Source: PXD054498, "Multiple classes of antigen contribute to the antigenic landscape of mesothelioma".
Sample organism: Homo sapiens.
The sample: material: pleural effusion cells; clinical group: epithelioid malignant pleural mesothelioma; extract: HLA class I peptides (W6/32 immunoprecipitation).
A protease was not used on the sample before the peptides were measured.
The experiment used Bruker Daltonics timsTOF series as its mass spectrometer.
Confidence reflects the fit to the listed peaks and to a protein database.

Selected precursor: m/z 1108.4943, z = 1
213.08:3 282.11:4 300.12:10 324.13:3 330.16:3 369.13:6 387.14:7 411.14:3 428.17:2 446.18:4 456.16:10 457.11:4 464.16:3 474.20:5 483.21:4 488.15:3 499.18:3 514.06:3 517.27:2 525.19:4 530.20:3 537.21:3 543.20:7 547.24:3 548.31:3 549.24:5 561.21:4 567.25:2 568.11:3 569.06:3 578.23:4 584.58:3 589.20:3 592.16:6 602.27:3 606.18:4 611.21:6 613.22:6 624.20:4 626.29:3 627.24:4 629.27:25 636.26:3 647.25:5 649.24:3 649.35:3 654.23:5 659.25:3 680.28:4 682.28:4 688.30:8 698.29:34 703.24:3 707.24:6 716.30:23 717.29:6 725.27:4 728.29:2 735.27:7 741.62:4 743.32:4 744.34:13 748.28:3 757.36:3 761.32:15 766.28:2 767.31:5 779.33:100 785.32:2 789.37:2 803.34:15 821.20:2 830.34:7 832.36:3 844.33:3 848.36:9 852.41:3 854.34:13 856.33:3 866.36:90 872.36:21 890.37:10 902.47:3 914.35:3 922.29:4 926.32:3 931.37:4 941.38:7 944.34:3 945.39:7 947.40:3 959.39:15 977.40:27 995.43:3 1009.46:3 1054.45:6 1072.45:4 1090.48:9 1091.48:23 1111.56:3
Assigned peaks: 567.25 is y6, 682.28 is y7, 779.33 is y8, 866.36 is y9, 330.16 is b3, 629.27 is b6, 716.30 is b7, 803.34 is b8, 890.37 is b9, 977.40 is b10, 549.24 is y6-18, 761.32 is y8-18, 848.36 is y9-18, 698.29 is b7-18, 785.32 is b8-18, 872.36 is b9-18, 959.39 is b10-18, 1090.48 is prec-18, 1091.48 is prec-17, 282.11 is internal SPD-18, 300.12 is internal SPD, 387.14 is internal SPDS, 561.21 is internal PDSSSS
Ranking: {"IESPDSSSSSL": "99%"}
Modifications: none; Precursor error: -5.5 ppm; Bonds covered: 9 of 10; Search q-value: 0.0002; Organism: Homo sapiens; Measured neutral mass: 1107.487 Da; Order not shown by the fragments: I1-E2